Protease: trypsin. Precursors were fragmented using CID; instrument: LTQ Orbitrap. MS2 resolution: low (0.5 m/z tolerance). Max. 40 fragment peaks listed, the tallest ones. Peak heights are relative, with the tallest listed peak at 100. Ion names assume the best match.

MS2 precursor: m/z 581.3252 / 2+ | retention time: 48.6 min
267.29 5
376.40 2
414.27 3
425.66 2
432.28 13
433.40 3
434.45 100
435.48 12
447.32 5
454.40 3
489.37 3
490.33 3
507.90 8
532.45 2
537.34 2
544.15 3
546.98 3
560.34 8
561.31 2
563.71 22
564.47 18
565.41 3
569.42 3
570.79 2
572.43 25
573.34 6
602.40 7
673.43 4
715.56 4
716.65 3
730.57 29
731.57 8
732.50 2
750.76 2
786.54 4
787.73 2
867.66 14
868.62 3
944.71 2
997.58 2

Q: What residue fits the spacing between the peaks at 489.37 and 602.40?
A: The residue mass of leucine or isoleucine (L/I) is 113.08, which matches the gap of 113.03.

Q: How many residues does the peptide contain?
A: Length: 11 residues.

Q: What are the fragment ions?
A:
m/z 267.29: a2
m/z 376.40: y4
m/z 414.27: b3-H2O
m/z 432.28: b3
m/z 433.40: b3 M+1
m/z 434.45: y9++
m/z 447.32: y5
m/z 489.37: b4
m/z 507.90: y10++
m/z 560.34: y6
m/z 561.31: y6 M+1
m/z 572.43: prec-H2O++
m/z 602.40: b5
m/z 673.43: y7
m/z 715.56: b6
m/z 730.57: y8
m/z 731.57: y8 M+1
m/z 786.54: b7
m/z 787.73: b7 M+1
m/z 867.66: y9
m/z 868.62: y9 M+1
m/z 944.71: b9

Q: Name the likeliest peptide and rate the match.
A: FFHGLLAASAK
Confidence in the match: secure

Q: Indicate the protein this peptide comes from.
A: Histamine N-methyltransferase (Hnmt, Q91VF2), residues 158 to 168.